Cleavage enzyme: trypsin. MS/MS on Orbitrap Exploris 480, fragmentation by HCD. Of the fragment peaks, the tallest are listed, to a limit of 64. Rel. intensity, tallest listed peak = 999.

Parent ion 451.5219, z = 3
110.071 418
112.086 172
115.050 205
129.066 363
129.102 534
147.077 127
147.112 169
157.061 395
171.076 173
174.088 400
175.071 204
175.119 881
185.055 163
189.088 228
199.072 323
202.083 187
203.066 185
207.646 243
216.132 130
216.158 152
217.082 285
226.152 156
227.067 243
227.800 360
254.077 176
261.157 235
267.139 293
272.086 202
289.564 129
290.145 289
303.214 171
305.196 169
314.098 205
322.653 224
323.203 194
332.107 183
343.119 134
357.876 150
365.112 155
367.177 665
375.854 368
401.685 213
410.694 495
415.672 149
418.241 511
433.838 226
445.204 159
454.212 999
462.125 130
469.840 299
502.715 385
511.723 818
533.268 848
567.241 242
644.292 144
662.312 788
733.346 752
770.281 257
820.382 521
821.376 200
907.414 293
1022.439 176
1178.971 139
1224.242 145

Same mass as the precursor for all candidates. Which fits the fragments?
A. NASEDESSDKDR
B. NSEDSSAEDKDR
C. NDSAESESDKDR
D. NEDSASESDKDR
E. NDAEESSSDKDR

NSEDSSAEDKDR (B).

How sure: 0.99
Ion assignments:
ion	m/z
immonium R-NH3	112.086
internal SS-CO	147.077
internal SS-H2O	157.061
a2	174.088
internal SS	175.071
y1	175.119
b2-NH3	185.055
internal SE-CO	189.088
internal SE-H2O	199.072
b2	202.083
internal DS	203.066
internal SE	217.082
y4^2	267.139
y2	290.145
b3-NH3	314.098
y5-H2O^2	322.653
internal SED	332.107
y6^2	367.177
y7-H2O^2	401.685
y7^2	410.694
y3	418.241
y8-H2O^2	445.204
y8^2	454.212
y9-H2O^2	502.715
y9^2	511.723
y4	533.268
y10-H2O^2	567.241
y5	662.312
y6	733.346
y7	820.382
y8	907.414
y9	1022.439